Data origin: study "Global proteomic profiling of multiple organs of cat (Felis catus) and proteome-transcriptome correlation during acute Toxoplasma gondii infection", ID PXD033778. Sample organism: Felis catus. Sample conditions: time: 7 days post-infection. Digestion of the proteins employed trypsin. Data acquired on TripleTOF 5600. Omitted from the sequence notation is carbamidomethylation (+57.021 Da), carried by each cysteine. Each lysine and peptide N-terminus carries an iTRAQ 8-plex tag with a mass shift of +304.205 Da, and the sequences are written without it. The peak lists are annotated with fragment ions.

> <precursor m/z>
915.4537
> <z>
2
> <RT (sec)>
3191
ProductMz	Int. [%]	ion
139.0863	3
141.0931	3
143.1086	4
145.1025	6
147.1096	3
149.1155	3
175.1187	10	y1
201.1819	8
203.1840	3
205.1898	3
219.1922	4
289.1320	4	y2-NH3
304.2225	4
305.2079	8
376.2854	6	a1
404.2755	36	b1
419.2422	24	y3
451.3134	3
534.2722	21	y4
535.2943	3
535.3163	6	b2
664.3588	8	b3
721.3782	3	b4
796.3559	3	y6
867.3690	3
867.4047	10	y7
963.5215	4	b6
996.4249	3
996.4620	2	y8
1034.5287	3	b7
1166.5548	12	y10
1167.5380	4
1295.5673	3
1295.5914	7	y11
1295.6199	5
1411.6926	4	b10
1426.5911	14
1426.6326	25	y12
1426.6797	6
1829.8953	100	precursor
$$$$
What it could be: {"VMEGLEAFDDLMR": "99%"}
Mods: only the fixed ones
Formula: C72[13C]7H128N19[15N]O25S2
Monoisotopic mass: 1828.9006 Da
Mass error: -4.2 ppm
Intensity explained: 75%
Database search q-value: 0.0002
Source protein: Prostaglandin E synthase 2 (PTGES2, A0ABI7YMH3)
Position in protein: 366-378
Protein's organism: Felis catus
Measured neutral mass: 1828.893 Da